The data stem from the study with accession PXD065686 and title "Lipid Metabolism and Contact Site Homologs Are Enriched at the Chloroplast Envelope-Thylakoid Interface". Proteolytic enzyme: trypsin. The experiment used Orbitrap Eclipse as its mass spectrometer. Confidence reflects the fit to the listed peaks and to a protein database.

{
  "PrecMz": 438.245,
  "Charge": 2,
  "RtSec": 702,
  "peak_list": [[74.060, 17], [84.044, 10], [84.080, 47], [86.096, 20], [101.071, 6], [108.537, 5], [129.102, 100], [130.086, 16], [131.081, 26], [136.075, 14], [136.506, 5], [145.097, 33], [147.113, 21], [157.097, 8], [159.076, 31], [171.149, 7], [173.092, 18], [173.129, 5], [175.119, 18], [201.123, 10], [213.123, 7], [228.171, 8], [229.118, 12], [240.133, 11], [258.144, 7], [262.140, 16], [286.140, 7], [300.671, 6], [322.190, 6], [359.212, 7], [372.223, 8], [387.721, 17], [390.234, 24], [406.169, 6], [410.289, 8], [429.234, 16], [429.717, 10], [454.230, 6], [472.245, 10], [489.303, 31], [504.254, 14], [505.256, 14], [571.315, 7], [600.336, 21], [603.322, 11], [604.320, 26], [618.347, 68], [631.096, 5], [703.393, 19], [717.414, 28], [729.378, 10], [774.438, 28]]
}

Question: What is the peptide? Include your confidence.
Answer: TGVEVKDK
Confidence: 0.99

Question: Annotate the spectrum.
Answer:
| m/z | ion |
|---|---|
| 129.102 | y1-H2O |
| 618.347 | y5 |
| 84.080 | imm(K-NH3) |
| 159.076 | b2 |
| 489.303 | y4 |
| 717.414 | y6 |
| 774.438 | y7 |
| 131.081 | a2 |
| 390.234 | y3 |
| 600.336 | y5-H2O |
| 147.113 | y1 |
| 74.060 | a1 |
| 387.721 | y7^2 |
| 429.234 | prec-H2O^2 |
| 130.086 | y1-NH3 |
| 262.140 | y2 |
| 229.118 | int VE |
| 240.133 | b3-H2O |
| 201.123 | int VE-CO |
| 84.044 | imm(E-H2O) |
| 729.378 | b7 |
| 228.171 | int VK |
| 372.223 | y3-H2O |
| 157.097 | int GV |
| 359.212 | y6^2 |
| 286.140 | int GVE |
| 258.144 | b3 |
| 300.671 | y5-H2O^2 |

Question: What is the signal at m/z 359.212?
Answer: m/z 359.212 = y6^2; the last 6 residues (VEVKDK), charge 2+.

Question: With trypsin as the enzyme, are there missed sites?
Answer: Uncut after K6; total 1.

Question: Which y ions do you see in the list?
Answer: y1, y2, y3, y4, y5, y6 and y7.

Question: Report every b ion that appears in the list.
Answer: b2, b3 and b7.